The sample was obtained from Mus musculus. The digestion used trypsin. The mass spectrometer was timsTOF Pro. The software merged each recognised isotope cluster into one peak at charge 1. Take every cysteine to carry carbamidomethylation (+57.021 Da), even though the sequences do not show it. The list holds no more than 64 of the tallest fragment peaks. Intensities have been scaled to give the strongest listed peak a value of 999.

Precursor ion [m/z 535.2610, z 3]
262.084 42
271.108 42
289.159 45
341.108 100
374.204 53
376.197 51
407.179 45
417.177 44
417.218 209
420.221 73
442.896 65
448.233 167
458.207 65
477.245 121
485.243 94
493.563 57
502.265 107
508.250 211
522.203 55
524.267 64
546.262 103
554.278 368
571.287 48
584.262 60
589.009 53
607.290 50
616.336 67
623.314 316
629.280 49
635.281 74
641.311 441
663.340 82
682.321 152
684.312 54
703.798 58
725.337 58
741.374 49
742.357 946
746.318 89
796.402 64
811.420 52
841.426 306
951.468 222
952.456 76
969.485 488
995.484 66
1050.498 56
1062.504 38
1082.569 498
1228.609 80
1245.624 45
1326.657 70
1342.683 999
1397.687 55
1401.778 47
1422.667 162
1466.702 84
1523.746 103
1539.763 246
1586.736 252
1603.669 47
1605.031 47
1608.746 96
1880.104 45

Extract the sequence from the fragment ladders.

Neutral precursor mass: 1602.761 Da, from m/z 535.2610 at charge 3+.

y series from the C-terminal end, starting value H2O + H+ (19.018):
y2 289.159: +270.141 = possibly N + R
y3 417.218: +128.059 = Q
y4 554.278: +137.060 = H
y5 641.311: +87.033 = S
y6 742.357: +101.046 = T
y7 841.426: +99.069 = V
y8 969.485: +128.059 = Q
y9 1082.569: +113.084 = L/I
y10 1245.624: +163.055 = Y
y11 1342.683: +97.059 = P
Last y ion to MH+: 261.09 = possibly C(+57.02) + T, or M(+15.99) + N

Start at 1.007 (a proton) and follow the b series from the N-terminus:
b2 262.084: +261.077 = possibly C(+57.02) + T, or M(+15.99) + N
b4 522.203: +260.119 = possibly L/I + M(+15.99), or P + Y
b5 635.281: +113.078 = L/I
b ion 1050.498: +415.217 = a stretch of undetermined residues

These steps get as far as [261.077 Da]PYLQVTSHQ[270.141 Da], leaving the gaps open. Each L may be isoleucine.

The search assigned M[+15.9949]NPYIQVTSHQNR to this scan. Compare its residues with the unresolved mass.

- M[+15.9949]N: calculated 261.078, observed 261.077
- NR: calculated 270.144, observed 270.141
Calculated mass 1602.757 Da; observed 1602.761 Da.

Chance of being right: 99%
Peak identities: 262.084 is b2; 289.159 is y2; 374.204 is int. PYI; 417.218 is y3; 448.233 is y11^3; 485.243 is y8^2; 502.265 is int. PYIQ; 522.203 is b4; 554.278 is y4; 571.287 is b5-CH4SO; 607.290 is a5; 623.314 is y10^2; 635.281 is b5; 641.311 is y5; 663.340 is y11-NH3^2; 725.337 is y6-NH3; 742.357 is y6; 746.318 is b6-NH3; 841.426 is y7; 951.468 is y8-H2O; 952.456 is y8-NH3; 969.485 is y8; 1050.498 is b9; 1082.569 is y9; 1228.609 is y10-NH3; 1245.624 is y10; 1342.683 is y11